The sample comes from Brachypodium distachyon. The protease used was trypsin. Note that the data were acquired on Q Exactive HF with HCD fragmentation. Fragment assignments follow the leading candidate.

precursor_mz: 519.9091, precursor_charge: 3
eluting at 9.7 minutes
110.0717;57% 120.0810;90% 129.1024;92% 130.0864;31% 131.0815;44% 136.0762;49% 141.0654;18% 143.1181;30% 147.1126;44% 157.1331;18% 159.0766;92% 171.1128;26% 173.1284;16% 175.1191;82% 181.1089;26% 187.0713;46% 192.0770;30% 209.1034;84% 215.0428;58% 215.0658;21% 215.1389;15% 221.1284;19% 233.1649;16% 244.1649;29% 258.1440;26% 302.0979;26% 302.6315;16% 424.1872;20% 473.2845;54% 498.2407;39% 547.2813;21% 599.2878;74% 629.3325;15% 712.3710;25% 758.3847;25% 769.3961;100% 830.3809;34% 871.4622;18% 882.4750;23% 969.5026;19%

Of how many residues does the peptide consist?
It has 15 residues.

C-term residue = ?
Arginine, symbol R.

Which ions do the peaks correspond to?
y1 +R 175.1191, y4 +GHE 498.2407, y5 +T 599.2878, y6 +L 712.3710, y7 +G 769.3961, y8 +L 882.4750, y9 +S 969.5026, b2 +TG 159.0766, y3-NH3 424.1872, b2-H2O 141.0654, a2 131.0815, internal SLG 258.1440, internal GED 302.0979, imm H 110.0717

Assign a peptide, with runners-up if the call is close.
TGEDADSLGLTGHER (confidence 99%)

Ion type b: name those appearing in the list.
b2.